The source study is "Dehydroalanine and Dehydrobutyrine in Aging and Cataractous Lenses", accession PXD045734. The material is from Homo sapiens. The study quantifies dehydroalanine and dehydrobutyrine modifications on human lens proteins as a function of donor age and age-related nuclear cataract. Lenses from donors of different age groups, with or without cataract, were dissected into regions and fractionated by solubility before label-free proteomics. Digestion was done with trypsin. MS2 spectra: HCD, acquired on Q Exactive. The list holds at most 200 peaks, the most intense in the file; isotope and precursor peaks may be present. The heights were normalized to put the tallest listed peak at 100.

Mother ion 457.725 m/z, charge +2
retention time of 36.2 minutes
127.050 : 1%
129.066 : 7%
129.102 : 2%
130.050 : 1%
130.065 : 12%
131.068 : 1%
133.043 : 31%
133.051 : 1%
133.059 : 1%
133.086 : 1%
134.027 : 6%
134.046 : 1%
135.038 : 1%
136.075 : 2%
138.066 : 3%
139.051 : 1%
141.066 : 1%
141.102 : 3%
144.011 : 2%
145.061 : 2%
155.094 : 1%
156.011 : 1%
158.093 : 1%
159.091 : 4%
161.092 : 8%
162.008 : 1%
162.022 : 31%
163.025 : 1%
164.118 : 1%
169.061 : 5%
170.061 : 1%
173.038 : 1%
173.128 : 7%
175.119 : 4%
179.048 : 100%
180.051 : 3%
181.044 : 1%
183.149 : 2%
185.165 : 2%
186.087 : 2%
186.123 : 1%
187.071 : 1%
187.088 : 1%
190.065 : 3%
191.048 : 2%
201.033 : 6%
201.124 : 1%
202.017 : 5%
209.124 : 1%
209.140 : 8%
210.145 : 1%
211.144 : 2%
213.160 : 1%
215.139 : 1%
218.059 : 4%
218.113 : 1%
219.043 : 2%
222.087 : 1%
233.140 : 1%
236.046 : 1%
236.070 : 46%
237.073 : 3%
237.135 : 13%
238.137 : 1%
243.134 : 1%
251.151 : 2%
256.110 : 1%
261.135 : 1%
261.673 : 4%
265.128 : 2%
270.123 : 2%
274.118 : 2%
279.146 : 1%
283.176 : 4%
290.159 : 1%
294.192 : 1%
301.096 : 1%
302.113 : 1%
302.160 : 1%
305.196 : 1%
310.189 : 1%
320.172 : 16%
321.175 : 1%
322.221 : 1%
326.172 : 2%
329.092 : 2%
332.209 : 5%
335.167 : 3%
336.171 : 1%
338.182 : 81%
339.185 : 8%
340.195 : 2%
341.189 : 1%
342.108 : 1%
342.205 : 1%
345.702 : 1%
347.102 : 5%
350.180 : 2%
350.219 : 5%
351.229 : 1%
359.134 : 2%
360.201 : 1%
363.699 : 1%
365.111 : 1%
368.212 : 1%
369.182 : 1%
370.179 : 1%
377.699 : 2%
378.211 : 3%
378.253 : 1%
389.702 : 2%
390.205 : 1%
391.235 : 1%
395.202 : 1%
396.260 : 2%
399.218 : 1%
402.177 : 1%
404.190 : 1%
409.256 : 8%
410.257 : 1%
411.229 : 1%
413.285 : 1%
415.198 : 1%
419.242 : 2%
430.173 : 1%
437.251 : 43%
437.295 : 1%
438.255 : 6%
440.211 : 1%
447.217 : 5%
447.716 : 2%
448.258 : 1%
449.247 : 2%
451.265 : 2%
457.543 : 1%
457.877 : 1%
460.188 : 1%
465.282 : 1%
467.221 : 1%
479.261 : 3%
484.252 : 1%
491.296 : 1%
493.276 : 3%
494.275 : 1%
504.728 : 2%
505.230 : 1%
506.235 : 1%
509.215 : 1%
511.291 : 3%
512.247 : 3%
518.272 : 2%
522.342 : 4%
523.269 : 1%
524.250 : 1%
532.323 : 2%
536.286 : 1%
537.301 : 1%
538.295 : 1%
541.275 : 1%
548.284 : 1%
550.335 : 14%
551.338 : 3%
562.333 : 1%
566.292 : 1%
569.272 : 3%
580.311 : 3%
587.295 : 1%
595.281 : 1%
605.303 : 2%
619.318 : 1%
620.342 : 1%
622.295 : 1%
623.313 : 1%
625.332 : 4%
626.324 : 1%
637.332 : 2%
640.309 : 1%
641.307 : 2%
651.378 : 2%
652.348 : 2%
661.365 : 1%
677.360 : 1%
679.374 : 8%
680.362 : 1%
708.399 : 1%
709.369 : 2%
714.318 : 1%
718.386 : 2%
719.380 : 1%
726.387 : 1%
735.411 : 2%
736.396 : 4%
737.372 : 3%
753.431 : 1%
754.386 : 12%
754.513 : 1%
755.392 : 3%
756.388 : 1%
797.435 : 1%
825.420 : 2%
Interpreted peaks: 179.048 y1, 236.070 y2, 365.111 y3, 714.318 y6, 201.124 b2, 338.182 b3, 437.251 b4, 550.335 b5, 679.374 b6, 340.195 b6²⁺, 736.396 b7, 218.059 y2-H2O, 347.102 y3-H2O, 460.188 y4-H2O, 320.172 b3-H2O, 419.242 b4-H2O, 532.323 b5-H2O, 661.365 b6-H2O, 718.386 b7-H2O, 173.128 a2, 310.189 a3, 409.256 a4, 522.342 a5, 651.378 a6, 708.399 a7, 169.061 internal EG-H2O, 185.165 internal VL-CO, 187.071 internal EG, 209.140 internal HV-CO, 213.160 internal VL, 215.139 internal LE-CO, 237.135 internal HV, 243.134 internal LE, 251.151 internal LH, 342.205 internal VLE, 350.219 internal LHV, 479.261 internal HVLE, 133.043 C(cam) immonium, 180.051 y1 iso1, 210.145 internal HV-CO iso1, 237.073 y2 iso1, 238.137 internal HV iso1, 321.175 b3-H2O iso1, 339.185 b3 iso1, 410.257 a4 iso1, 438.255 b4 iso1, 551.338 b5 iso1
Likeliest peptide: SLHVLEGC[+57.0215]
Certainty: 0.98
Also possible: n/a
Mods: carbamidomethylation on C8 | Formula: C38H63N11O13S | Calculated mass: 913.4328 Da | Intensity explained: 63% | Precursor neutral mass: 913.435 Da | Peptide ends: one end was not made by the enzyme